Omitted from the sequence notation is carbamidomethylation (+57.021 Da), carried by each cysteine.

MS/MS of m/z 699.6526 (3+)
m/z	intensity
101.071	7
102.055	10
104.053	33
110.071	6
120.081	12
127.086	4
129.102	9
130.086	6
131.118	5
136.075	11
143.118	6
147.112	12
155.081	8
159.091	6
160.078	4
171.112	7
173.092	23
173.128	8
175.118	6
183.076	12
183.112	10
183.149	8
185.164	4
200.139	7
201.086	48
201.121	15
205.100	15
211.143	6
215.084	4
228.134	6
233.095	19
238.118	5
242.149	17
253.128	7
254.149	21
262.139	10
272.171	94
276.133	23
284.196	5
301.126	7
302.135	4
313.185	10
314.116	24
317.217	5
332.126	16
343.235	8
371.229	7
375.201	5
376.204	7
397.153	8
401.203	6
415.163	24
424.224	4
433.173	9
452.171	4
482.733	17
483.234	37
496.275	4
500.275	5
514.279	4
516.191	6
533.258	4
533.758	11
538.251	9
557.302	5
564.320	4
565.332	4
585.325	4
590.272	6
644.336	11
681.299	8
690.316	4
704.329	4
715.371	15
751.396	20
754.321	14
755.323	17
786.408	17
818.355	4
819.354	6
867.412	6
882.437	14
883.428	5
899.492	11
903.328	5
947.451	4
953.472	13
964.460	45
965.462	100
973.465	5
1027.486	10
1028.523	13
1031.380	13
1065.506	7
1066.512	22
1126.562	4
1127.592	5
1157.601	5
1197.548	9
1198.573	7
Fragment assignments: [(147.112, "y1"), (317.217, "y3"), (565.332, "y5"), (751.396, "y7"), (376.204, "y7 2+"), (882.437, "y8"), (953.472, "y9"), (301.126, "b2"), (903.328, "b7"), (452.171, "b7 2+"), (1031.380, "b8"), (516.191, "b8 2+"), (129.102, "y1-H2O"), (130.086, "y1-NH3"), (101.071, "imm. Q"), (102.055, "imm. E"), (104.053, "imm. M"), (110.071, "imm. H"), (120.081, "imm. F"), (136.075, "imm. Y")]
Top candidate: YHPECSEQLAMGETFGIK
Estimated probability: 90%
Chemical formula: C91H137N23O30S2 | Mass error: +0.8 ppm | Intensity explained: 17% | Backbone bonds with an ion: 9 of 17 | Residues the ladder does not order: Y1-H2, P3-E7, G12-E13, T14-F15, G16-I17
Probably mixed in: EAMTPLSEFEDK, charge 2, m/z 698.82; its peaks: b2 201.086, y2 262.139, b3 332.126, b4 433.173, y4 538.251, y6 754.321, y7 867.412, y8 964.460, y9 1065.506

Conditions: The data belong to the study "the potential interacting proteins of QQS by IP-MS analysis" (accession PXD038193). The sample comes from Arabidopsis thaliana. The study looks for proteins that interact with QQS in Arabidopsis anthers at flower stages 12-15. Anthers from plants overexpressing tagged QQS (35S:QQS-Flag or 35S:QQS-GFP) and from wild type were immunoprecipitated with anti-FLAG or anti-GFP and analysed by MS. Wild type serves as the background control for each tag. Experimental condition: material: anthers; time: flower stage 12-15; genotype: QQS overexpression (35S:QQS-Flag); extract: anti-FLAG immunoprecipitation. The sample was digested using trypsin. Instrument: LTQ; fragmentation: HCD.